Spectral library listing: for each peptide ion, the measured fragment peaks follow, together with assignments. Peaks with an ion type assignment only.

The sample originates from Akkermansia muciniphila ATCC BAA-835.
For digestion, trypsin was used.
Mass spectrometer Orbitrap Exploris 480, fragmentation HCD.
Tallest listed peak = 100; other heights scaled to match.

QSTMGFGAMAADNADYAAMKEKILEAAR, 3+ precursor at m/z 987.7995
| 101.071 | 8 | <a1>
| 104.053 | 8 | <immonium M>
| 120.081 | 4 | <immonium F>
| 136.076 | 6 | <immonium Y>
| 175.119 | 10 | <y1>
| 188.103 | 7 | <a2>
| 198.088 | 8 | <b2-H2O>
| 199.071 | 5 | <b2-NH3>
| 205.099 | 5 | <GF internal>
| 216.098 | 27 | <b2>
| 262.119 | 4 | <GFG internal>
| 299.135 | 19 | <b3-H2O>
| 300.117 | 5 | <b3-NH3>
| 317.145 | 19 | <b3>
| 317.194 | 10 | <y3>
| 333.155 | 5 | <GFGA internal>
| 420.191 | 3 | <a4>
| 430.176 | 7 | <b4-H2O>
| 431.159 | 14 | <b4-NH3>
| 446.238 | 6 | <y4>
| 448.182 | 4 | <b4>
| 487.192 | 7 | <b5-H2O>
| 488.182 | 30 | <b5-NH3>
| 505.210 | 5 | <b5>
| 559.322 | 13 | <y5>
| 594.844 | 3 | <y10++>
| 630.364 | 5 | <y11++>
| 634.265 | 8 | <b6-H2O>
| 635.252 | 9 | <b6-NH3>
| 652.274 | 4 | <b6>
| 665.881 | 5 | <y12++>
| 672.405 | 12 | <y6>
| 692.270 | 15 | <b7-NH3>
| 747.413 | 14 | <y13++>
| 762.321 | 5 | <b8-H2O>
| 763.308 | 11 | <b8-NH3>
| 800.499 | 12 | <y7>
| 804.920 | 5 | <y14++>
| 840.451 | 6 | <y15++>
| 897.466 | 24 | <y16++>
| 912.513 | 9 | <y8-NH3>
| 929.539 | 19 | <y8>
| 954.977 | 21 | <y17++>
| 981.804 | 54 | <prec-H2O+++>
| 990.497 | 45 | <y18++>
| 1017.509 | 4 | <y19-NH3++>
| 1026.018 | 64 | <y19++>
| 1057.639 | 15 | <y9>
| 1083.020 | 5 | <y20-NH3++>
| 1091.541 | 61 | <y20++>
| 1127.060 | 26 | <y21++>
| 1147.055 | 10 | <y22-NH3++>
| 1155.568 | 100 | <y22++>
| 1188.678 | 14 | <y10>
| 1229.100 | 28 | <y23++>
| 1249.102 | 7 | <y24-NH3++>
| 1257.615 | 56 | <y24++>
| 1259.707 | 17 | <y11>
| 1323.139 | 18 | <y25++>
| 1330.752 | 14 | <y12>
| 1373.664 | 11 | <y26++>
| 1417.171 | 3 | <y27++>
| 1493.813 | 11 | <y13>
| 1608.852 | 7 | <y14>
Assignment confidence: 99%